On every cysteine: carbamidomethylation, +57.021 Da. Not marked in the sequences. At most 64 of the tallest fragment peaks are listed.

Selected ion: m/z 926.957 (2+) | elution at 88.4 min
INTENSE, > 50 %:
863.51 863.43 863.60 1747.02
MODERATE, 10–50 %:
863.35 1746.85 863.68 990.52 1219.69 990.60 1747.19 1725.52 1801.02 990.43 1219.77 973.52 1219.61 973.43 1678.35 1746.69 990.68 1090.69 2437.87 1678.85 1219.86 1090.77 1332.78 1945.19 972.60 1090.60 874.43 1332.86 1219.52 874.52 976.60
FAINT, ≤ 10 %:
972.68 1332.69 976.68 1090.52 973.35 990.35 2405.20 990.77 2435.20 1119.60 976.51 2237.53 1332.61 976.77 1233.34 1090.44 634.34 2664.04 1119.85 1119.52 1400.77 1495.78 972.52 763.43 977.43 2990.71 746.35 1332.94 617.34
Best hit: ATANYIENIPEALYDR (firm)
Chemical formula: C82H125N21O28 | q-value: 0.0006 | Observed mass: 1851.899 Da | Stretches of unproven order: A1-N4, P10-L13, Y14-D15
Assignments: 617.34: b6-NH3, 634.34: b6, 746.35: b7-NH3, 763.43: b7, 863.51: y7, 972.60: b9-H2O, 973.52: b9-NH3, 976.60: y8, 990.52: b9, 1090.69: y9, 1219.69: y10, 1332.78: y11, 1400.77: b13, 1495.78: y12, 1678.85: b15

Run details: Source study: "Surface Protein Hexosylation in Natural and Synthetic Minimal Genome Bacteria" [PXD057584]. Species in the dataset: Mycoplasmoides genitalium G37 and Mycoplasma mycoides subsp. capri str. GM12. The sample: strain: JCVI-Syn3A; material: membrane-enriched cell fraction; genotype: synthetic minimal genome; medium: SP4 medium with 3 mg/mL maltose; time: stationary phase; extract: trypsin/Lys-C digest, C18 cleanup. Proteolysis: trypsin. Spectrometer: LTQ Orbitrap Velos Pro. The fragment scans are low resolution (about ±0.5 m/z).